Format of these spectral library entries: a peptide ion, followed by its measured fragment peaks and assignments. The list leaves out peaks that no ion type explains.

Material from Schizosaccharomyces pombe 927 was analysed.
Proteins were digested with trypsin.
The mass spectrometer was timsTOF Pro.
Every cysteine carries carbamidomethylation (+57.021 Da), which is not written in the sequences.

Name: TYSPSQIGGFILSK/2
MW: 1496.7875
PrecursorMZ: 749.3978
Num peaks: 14
237.1228 27 a2
265.1169 11 b2
313.1491 7 int(PSQ)
400.1808 12 int(SPSQ)
460.3155 11 y4
564.8251 8 y11-H2O++
608.3372 13 y12-H2O++
721.4255 87 y7
834.5011 27 y8
962.5669 6 y9
1049.5992 15 y10
1146.6559 25 y11
1216.6652 38 y12-NH3
1233.6772 100 y12
Est. probability: 0.99

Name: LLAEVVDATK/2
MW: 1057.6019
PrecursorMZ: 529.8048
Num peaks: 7
319.1961 15 y3
434.2242 27 y4
533.2991 6 y5
632.3615 5 y6
761.3972 6 y7
814.4285 20 y8-H2O
832.4374 100 y8
Est. probability: 0.99

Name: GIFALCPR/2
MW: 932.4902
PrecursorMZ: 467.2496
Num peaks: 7
255.1435 11 y2-NH3
415.1732 6 y3-NH3
432.2011 30 y3
545.2845 64 y4
616.3245 100 y5
746.3684 6 y6-NH3
763.3900 94 y6
Est. probability: 0.99